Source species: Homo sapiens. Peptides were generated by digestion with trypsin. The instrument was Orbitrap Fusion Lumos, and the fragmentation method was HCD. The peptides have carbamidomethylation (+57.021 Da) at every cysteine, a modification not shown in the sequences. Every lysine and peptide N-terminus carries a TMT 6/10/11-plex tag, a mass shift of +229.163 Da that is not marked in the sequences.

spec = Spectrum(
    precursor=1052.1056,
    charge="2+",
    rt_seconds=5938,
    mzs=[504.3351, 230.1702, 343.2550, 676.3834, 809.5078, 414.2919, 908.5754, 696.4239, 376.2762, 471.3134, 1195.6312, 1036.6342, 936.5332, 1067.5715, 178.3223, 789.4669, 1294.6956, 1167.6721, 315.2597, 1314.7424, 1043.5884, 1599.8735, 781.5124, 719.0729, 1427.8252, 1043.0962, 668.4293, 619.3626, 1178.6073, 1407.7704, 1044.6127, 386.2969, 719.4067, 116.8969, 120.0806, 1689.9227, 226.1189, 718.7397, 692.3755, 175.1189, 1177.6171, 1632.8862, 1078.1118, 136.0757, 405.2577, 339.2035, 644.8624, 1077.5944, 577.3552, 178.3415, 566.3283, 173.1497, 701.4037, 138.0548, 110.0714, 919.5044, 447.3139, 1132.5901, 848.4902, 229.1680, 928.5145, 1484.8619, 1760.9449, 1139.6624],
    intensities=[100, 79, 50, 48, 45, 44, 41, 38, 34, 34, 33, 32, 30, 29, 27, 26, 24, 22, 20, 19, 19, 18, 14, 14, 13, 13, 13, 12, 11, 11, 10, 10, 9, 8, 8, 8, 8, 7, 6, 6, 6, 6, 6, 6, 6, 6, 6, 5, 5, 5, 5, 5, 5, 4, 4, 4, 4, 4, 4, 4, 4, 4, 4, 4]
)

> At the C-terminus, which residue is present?
K, lysine.

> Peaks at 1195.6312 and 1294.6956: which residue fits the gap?
Between the peaks lies a gap of 99.0644, matching valine (V), for which the residue mass is 99.0684.

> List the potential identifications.
LAGPQLVQMFIGDGAK - 0.99

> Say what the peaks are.
y3 504.3351 | cleaved tag 230.1702 | b1 343.2550 | y5 676.3834 | b6 809.5078 | b2 414.2919 | b7 908.5754 | b5 696.4239 | y1 376.2762 | b3 471.3134 | y9 1195.6312 | b8 1036.6342 | y7 936.5332 | y8 1067.5715 | y6 789.4669 | y10 1294.6956 | b9 1167.6721 | a1 315.2597 | b10 1314.7424 | precursor-17^2 1043.5884 | b13 1599.8735 | a6 781.5124 | b11 1427.8252 | precursor-18^2 1043.0962 | a5 668.4293 | y4 619.3626 | y9-17 1178.6073 | y11 1407.7704 | a2 386.2969 | F immonium 120.0806 | y14 1689.9227 | internal PQ 226.1189 | y9-18 1177.6171 | y13 1632.8862 | internal PQL 339.2035 | internal PQLVQ 566.3283 | y7-17 919.5044 | y2 447.3139 | b12 1484.8619 | y15 1760.9449

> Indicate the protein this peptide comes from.
26S proteasome regulatory subunit 6A (PSMC3, P17980), residues 251 to 266.

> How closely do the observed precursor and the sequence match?
The m/z should be 1052.1055 in theory, so the error is +0.1 ppm.

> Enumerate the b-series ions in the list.
b1, b2, b3, b5, b6, b7, b8, b9, b10, b11, b12 and b13.